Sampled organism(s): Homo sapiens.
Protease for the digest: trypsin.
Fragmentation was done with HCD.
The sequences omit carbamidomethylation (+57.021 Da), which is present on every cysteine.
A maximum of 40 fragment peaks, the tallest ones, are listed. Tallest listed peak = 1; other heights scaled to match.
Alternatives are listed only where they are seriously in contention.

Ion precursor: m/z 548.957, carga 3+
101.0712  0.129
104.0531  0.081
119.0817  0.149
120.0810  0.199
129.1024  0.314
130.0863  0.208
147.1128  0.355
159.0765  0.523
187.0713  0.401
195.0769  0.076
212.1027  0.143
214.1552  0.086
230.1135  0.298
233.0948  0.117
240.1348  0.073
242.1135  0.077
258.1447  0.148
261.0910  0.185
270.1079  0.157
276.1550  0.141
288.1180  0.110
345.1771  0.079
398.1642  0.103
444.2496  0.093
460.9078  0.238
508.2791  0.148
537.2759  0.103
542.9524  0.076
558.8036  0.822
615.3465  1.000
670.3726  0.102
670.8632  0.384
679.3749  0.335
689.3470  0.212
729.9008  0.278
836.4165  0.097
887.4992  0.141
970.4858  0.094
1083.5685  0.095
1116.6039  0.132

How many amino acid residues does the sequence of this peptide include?
Residues: 15.

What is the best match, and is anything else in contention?
DATQITQGPRSTIEK
Assignment confidence: 99%

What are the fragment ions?
immonium Q	101.0712
y1-H2O	129.1024
y1-NH3	130.0863
y1	147.1128
a2	159.0765
b2	187.0713
int. TQ-H2O	212.1027
int. TQ	230.1135
y2-H2O	258.1447
b3-H2O	270.1079
y2	276.1550
b3	288.1180
b4-H2O	398.1642
y8++	444.2496
y9++	508.2791
parent-H2O+++	542.9524
y10++	558.8036
y11++	615.3465
y12-H2O++	670.3726
y12-NH3++	670.8632
y12++	679.3749
y13++	729.9008
y8	887.4992
y10	1116.6039

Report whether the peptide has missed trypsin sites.
The chain stayed uncut after R10, which makes 1.